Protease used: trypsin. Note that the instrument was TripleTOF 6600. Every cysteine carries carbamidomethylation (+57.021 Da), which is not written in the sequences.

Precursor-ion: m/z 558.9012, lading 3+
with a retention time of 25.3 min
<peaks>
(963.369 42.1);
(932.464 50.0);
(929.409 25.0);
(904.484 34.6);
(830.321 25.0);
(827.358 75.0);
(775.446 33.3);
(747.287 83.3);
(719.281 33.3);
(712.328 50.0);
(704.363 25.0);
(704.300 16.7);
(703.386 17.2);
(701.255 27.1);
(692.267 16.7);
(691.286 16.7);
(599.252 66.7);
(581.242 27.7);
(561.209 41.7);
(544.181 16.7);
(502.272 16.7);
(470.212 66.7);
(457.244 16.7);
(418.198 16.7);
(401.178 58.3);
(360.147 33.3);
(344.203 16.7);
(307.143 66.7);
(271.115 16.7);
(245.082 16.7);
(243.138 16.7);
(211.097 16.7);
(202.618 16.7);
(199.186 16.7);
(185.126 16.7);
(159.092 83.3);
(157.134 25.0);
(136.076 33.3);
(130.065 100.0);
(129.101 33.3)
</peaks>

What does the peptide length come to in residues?
12 residues long.

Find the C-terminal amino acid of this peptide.
K = lysine.

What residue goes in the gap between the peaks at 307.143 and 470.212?
The match is tyrosine (Y): gap 163.069, residue mass 163.063.

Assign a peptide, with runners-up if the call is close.
REDCWTDIEYCK (firm)

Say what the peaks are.
ion	m/z
imm W	159.092
b5	747.287
y6	827.358
y2	307.143
y3	470.212
y4	599.252
b3	401.178
y5	712.328
b7	963.369
b4	561.209
y1-H2O	129.101
imm Y	136.076
y4-H2O	581.242
b6-H2O	830.321
b4-NH3	544.181

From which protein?
Cinnamoyl-CoA reductase 1-like (LOC101515390, A0A1S2XKC9), residues 142 to 153.

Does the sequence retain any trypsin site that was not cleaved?
1, namely after R1.